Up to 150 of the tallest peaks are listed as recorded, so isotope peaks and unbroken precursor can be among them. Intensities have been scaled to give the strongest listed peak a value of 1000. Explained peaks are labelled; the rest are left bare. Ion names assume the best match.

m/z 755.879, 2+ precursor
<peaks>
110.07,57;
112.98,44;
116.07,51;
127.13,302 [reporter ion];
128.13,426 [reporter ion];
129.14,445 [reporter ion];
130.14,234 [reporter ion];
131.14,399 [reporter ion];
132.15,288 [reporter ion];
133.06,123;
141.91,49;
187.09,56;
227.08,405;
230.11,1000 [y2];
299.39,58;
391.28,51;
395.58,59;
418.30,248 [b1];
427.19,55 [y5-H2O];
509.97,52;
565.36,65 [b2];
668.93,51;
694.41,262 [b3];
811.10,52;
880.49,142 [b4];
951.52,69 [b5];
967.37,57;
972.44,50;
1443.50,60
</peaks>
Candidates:
1) [+304.2071]-IFEWADGGTPN: 0.99
Formula: C63[13C]7H100N14[15N]2O21
Monoisotopic mass: 1509.7424 Da
Matched intensity: 76%
Cleavages seen: 6 of 10
Neutral mass: 1509.743 Da
Order not shown by the fragments: D6-T9, P10-N11

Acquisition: The digestion used trypsin. MS/MS acquired on Orbitrap Exploris 480. Where isotope peaks gave a fragment's charge, it was converted to its singly charged m/z.